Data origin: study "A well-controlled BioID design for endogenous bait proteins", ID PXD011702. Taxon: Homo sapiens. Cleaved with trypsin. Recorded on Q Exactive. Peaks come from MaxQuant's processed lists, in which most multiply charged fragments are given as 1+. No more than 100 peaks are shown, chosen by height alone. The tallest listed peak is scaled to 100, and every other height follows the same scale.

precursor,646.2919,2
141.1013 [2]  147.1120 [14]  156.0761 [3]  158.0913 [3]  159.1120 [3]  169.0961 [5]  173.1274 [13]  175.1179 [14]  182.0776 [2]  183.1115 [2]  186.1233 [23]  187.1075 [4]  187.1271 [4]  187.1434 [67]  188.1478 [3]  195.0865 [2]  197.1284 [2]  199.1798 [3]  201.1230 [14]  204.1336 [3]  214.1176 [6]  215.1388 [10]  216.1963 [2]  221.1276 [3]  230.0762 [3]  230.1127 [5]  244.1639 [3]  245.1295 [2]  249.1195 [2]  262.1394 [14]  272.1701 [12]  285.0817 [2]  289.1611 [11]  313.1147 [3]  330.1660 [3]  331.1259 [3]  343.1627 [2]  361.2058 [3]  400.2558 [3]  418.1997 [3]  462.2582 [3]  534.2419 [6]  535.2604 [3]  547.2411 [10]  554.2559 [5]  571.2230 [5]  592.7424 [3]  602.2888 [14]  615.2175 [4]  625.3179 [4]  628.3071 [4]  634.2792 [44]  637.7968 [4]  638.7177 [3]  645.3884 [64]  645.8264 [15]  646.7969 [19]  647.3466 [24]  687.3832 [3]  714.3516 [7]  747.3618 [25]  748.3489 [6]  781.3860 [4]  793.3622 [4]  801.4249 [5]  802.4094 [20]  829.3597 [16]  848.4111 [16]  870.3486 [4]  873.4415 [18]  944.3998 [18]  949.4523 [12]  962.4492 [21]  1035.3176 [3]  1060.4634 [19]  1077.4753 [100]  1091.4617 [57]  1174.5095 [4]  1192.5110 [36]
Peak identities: y1 147.1120; y2 262.1394; y3 361.2058; y4 462.2582; y6 714.3516; y7 829.3597; y8 944.3998; y9 1091.4617; y10 1192.5110; b2 201.1230; y10-H2O 1174.5095; b2-H2O 183.1115; a2 173.1274
Assignment: VTFDDHDTVDK
Chance of being right: 99%
Modified residues: none | Formula: C55H82N14O22 | Error: -2.8 ppm | Explained intensity: 22% | Bonds covered: 9 of 10 | Protein: Heterogeneous nuclear ribonucleoprotein A3 (HNRNPA3, P51991) | Location: 172-182 | Species: Homo sapiens | Measured neutral mass: 1290.569 Da | Stretches of unproven order: H6-D7